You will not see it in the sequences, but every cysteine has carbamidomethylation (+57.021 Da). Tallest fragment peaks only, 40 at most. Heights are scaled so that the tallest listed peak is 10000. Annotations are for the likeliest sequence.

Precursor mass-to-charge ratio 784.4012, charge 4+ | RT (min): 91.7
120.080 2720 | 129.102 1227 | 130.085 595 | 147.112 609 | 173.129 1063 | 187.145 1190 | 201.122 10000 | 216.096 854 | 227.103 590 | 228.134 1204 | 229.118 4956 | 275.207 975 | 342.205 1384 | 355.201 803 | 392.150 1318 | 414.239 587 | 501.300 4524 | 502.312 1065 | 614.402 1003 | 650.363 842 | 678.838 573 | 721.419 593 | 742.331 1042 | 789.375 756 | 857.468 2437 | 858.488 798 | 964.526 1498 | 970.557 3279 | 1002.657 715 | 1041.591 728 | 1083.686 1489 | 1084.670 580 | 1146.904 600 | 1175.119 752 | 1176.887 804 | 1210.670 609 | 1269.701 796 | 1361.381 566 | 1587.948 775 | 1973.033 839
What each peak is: 147.112: y1 +K | 275.207: y2 +K | 501.300: y4 +PE | 857.468: y7 +NEI | 970.557: y8 +L | 229.118: b2 +DI | 342.205: b3 +L | 129.102: y1-H2O | 130.085: y1-NH3 | 201.122: a2 | 216.096: internal NT | 227.103: internal PE | 228.134: internal LN | 120.080: F immonium
ID: DILNTVADRCEM(ox)LFEDLLLNEIPEKK
Conf.: probable
Other contenders: none close
Formula: C136H224N34O46S2
Error: +2.6 ppm
Share of listed intensity explained: 61%
Backbone bonds with an ion: 7 of 25
From protein: Protein odr-4 homolog (ODR4, Q5SWX8)
Position in protein: 308-333
Taxon: Homo sapiens
Measured neutral mass: 3133.576 Da
Stretches of unproven order: D1-I2, N4-L18, N20-I22, P23-E24

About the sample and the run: Species: Homo sapiens. Proteolysis was carried out with trypsin. Fragmented by HCD.